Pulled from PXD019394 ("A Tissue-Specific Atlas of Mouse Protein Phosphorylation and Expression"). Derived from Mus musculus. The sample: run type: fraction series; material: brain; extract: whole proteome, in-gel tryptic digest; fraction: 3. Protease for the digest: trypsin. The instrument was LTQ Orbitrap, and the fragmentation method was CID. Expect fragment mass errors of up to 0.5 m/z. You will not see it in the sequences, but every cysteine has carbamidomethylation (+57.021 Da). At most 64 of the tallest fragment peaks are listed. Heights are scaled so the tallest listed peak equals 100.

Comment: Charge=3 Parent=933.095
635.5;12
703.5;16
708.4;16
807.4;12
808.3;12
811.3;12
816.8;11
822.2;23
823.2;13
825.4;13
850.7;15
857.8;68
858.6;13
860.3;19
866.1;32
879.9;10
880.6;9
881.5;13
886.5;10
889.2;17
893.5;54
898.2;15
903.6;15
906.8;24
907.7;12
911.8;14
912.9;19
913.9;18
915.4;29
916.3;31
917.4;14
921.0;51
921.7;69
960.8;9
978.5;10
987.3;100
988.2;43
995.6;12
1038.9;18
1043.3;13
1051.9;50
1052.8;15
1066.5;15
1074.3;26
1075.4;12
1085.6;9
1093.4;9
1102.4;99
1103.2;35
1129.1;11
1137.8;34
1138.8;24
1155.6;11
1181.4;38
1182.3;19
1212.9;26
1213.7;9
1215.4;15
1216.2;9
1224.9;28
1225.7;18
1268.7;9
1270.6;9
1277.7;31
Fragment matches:
  635.5 b13(2+)
  822.2 y14(2+)
  825.4 b8
  857.8 y15(2+)
  866.1 y24(3+)
  987.3 y18(2+)
  1051.9 y19(2+)
  1102.4 y20(2+)
  1137.8 y21(2+)
  1181.4 y22(2+)
  1224.9 y23(2+)
  1268.7 y11
Proposed peptide: DSFSSATESTAANIFPVLEDHTSENK, probability 90%
PTMs: none
Elemental formula: C119H181N31O47
Calculated monoisotopic mass: 2796.2726 Da
Explained intensity: 34%
Bond coverage: 11 of 25
From protein: Reticulon-4 (Rtn4, Q99P72)
Position in protein: 445-470
Residues the ladder does not order: D1-S2, S9-A11, I14-F15, P16-K26